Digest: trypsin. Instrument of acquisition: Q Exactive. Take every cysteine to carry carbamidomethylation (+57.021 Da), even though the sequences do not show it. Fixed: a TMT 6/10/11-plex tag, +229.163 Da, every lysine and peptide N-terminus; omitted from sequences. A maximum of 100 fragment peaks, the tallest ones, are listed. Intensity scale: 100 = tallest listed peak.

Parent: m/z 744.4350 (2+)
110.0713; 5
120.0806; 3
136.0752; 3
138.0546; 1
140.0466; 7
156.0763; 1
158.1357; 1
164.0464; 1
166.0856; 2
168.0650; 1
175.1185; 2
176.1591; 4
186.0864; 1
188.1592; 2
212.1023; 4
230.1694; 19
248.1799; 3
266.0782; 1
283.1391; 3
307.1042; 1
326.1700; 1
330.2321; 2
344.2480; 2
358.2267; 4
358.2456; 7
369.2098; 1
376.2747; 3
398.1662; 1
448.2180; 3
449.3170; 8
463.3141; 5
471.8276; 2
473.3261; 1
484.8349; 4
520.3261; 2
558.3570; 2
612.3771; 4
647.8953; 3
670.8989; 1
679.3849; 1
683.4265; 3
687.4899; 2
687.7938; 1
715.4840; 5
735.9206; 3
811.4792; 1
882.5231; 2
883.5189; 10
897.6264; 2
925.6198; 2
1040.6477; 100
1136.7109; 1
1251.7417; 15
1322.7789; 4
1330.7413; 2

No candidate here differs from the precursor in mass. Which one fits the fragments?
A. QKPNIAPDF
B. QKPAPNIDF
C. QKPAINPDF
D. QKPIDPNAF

Chosen: D (QKPIDPNAF). Per candidate, the matched b and y ions number 4 for A, 4 for B, 4 for C and 9 for D.

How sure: 0.98
Ion assignments:
120.0806 → Imm-F
166.0856 → y1
186.0864 → int. NA
212.1023 → int. PN
230.1694 → intact tag
283.1391 → int. PNA
326.1700 → int. PID
330.2321 → a1
358.2267 → b1
398.1662 → int. DPNA
448.2180 → y4
463.3141 → b4^2
683.4265 → int. KPID
687.4899 → a2
715.4840 → b2
735.9206 → p-NH3^2
897.6264 → a4
925.6198 → b4
1040.6477 → b5
1251.7417 → b7
1322.7789 → b8